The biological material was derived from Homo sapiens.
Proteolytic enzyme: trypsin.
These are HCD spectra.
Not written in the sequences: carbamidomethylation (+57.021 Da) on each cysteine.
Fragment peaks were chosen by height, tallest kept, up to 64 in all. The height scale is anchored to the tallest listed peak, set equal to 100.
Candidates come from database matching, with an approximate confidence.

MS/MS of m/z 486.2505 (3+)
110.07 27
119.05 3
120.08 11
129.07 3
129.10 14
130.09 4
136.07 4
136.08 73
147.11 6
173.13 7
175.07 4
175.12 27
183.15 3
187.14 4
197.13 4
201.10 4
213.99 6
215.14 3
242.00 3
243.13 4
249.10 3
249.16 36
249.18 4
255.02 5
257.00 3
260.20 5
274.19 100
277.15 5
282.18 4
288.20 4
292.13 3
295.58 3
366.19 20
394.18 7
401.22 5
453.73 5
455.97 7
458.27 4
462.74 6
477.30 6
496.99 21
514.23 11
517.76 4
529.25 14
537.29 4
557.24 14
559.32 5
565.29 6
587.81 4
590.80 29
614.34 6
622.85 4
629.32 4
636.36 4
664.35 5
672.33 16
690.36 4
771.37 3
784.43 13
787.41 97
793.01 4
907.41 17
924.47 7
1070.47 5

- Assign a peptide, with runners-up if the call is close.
  IYGAQHPMGLDVR
Probability correct: 99%

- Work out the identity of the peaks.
  175.12  y1
274.19  y2
559.32  y5
690.36  y6
787.41  y7
924.47  y8
462.74  y8++
590.80  y11++
672.33  y12++
277.15  b2
453.73  y8-H2O++
517.76  y9-H2O++
249.16  a2
129.07  int GA
292.13  int YGA
394.18  int GAQH
514.23  int PMGLD
110.07  immonium H
136.08  immonium Y

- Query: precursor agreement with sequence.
  The error is +0.3 ppm, given a calculated m/z of 486.2504.